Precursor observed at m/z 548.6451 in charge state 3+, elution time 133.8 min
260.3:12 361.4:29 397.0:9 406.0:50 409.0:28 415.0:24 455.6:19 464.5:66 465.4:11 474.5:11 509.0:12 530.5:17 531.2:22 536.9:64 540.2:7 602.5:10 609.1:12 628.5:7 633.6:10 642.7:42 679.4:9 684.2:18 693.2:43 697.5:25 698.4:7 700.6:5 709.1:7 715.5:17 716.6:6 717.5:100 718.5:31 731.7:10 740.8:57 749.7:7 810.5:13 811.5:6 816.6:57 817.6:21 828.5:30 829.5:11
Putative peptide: QVAELSSLVDQLTIK (confidence 99%)
Modifications: none
Precursor neutral mass: 1642.913 Da
Residues the ladder does not order: Q1-V2, A3-E4, L5-S6, I14-K15
What each peak is: y2 (260.3) | y3 (361.4) | b8-H2O^2+ (406.0) | y7^2+ (409.0) | b8^2+ (415.0) | b9-H2O^2+ (455.6) | b9^2+ (464.5) | y4 (474.5) | y9^2+ (509.0) | y5 (602.5) | y11^2+ (609.1) | b6 (628.5) | b12-H2O^2+ (633.6) | b12^2+ (642.7) | b13-H2O^2+ (684.2) | b13^2+ (693.2) | b7-H2O (697.5) | y13^2+ (709.1) | b7 (715.5) | b7 M+1 (716.6) | y6 (717.5) | y6 M+1 (718.5) | b14-H2O^2+ (740.8) | b8-H2O (810.5) | y7 (816.6) | y7 M+1 (817.6) | b8 (828.5) | b8 M+1 (829.5)

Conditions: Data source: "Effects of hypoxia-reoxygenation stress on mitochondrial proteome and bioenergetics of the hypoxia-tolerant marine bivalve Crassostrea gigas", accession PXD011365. organism=Magallana gigas. Sample details: material: gill mitochondria; extract: phosphoprotein-enriched mitochondrial proteins. The proteins had been digested by trypsin. The method of fragmentation was CID. Fragments were measured at unit resolution, so match them within 0.5 m/z.